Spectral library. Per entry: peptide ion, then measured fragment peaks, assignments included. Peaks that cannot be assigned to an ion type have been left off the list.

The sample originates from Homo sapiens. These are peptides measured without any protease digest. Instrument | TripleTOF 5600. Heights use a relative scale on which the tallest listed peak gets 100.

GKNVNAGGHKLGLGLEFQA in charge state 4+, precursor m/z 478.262
102.056=7 = imm E,
120.082=96 = imm F,
169.097=9 = b2-NH3,
186.119=13 = b2,
201.086=73 = y2-NH3,
300.163=8 = b3,
382.219=6 = b4-NH3,
399.240=7 = b4,
564.979=59 = b17 3+,
598.342=9 = y11-NH3 2+,
607.663=22 = b18 3+,
607.989=7 = b18 3+ 13C,
835.443=6 = b9,
846.974=7 = b17 2+,
1195.644=7 = y11-NH3,
1246.718=6 = b13,
1303.728=10 = b14,
1416.813=15 = b15,
1527.817=14 = b16-H2O,
1545.844=100 = b16,
1664.917=20 = a17,
1692.896=73 = b17,
1821.026=36 = b18
Chance of being right: 0.99

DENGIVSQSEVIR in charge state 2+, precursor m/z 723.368
245.079=23 = b2,
387.268=9 = y3,
416.154=19 = b4,
603.345=17 = y5,
628.295=7 = b6,
698.324=7 = b7-NH3,
713.408=5 = y6-H2O,
715.330=11 = b7,
731.382=15 = y6,
818.456=53 = y7,
917.500=100 = y8,
1030.577=8 = y9,
1087.611=17 = y10,
1201.655=13 = y11
Chance of being right: 0.99

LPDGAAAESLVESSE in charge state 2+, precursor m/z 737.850
148.060=35 = y1,
217.085=27 = y2-H2O,
341.143=29 = int PDGA,
412.187=33 = int PDGAA,
426.238=26 = a5,
454.233=32 = b5,
483.219=23 = int PDGAAA,
525.270=36 = b6,
707.319=19 = b8-H2O,
725.358=39 = b8,
794.371=75 = b9-H2O,
812.389=70 = b9,
907.459=46 = b10-H2O,
925.478=100 = b10,
1024.538=97 = b11,
1153.566=68 = b12,
1222.611=42 = b13-H2O,
1361.651=31 = y14
Chance of being right: 0.99